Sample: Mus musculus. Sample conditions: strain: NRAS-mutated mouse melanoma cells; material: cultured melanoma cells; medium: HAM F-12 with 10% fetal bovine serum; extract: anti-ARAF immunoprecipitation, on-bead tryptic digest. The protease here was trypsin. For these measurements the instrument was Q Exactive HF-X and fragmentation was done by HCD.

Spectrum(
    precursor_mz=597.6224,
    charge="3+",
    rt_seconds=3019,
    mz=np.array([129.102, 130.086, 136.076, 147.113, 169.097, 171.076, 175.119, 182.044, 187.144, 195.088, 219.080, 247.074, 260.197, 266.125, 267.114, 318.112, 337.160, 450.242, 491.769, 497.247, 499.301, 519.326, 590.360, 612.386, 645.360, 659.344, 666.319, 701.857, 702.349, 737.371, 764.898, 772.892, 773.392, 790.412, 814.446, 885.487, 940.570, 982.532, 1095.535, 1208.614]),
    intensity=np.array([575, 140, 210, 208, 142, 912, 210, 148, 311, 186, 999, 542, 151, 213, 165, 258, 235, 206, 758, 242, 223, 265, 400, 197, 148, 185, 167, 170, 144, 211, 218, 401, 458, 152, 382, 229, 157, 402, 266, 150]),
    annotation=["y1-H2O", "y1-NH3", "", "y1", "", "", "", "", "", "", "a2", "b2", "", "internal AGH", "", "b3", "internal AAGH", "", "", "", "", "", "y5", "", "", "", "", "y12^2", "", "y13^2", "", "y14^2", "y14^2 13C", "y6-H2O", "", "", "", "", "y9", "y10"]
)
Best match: DMAAGHLSEAW[+31.9898]SRVTK, 35%
Neutral mass: 1789.845 Da